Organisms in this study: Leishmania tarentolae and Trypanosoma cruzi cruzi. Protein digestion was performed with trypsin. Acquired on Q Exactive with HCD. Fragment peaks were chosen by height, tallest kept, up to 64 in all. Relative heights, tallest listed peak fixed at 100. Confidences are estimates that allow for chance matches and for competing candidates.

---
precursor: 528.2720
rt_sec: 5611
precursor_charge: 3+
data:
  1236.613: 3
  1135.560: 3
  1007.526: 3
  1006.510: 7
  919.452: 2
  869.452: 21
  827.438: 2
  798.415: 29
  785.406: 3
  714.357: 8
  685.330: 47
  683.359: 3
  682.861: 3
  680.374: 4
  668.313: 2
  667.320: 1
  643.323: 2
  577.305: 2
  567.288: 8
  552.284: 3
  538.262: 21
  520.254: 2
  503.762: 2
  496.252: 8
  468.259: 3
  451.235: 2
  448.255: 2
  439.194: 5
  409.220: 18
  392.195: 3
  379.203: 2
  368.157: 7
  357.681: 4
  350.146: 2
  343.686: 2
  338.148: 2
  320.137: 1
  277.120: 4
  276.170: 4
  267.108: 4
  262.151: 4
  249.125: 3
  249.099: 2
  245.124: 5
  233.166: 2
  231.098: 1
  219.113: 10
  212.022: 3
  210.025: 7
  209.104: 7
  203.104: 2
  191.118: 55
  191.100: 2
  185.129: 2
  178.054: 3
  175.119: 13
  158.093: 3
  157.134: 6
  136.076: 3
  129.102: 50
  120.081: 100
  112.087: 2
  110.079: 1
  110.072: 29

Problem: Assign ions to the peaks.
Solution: H immonium 110.072, R-NH3 immonium 112.087, F immonium 120.081, AL-CO internal 157.134, y1-NH3 158.093, y1 175.119, AL internal 185.129, a2 191.118, TE-CO internal 203.104, HA internal 209.104, b2 219.113, TE internal 231.098, y2-NH3 245.124, EH-H2O internal 249.099, FE-CO internal 249.125, y2 262.151, EH internal 267.108, FK internal 276.170, FE internal 277.120, EHA-H2O internal 320.137, EHA internal 338.148, TEH-H2O internal 350.146, b6 2+ 357.681, TEH internal 368.157, y3-NH3 392.195, y3 409.220, TEHA internal 439.194, b4 448.255, KTEH internal 496.252, y8 2+ 503.762, y4-H2O 520.254, y4 538.262, b5 577.305, y5-H2O 667.320, y5 685.330, b6 714.357, y6 798.415, y7 869.452, y8 1006.510, y9 1135.560

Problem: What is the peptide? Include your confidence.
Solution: AFKTEHALFEFSR
ID confidence: 99%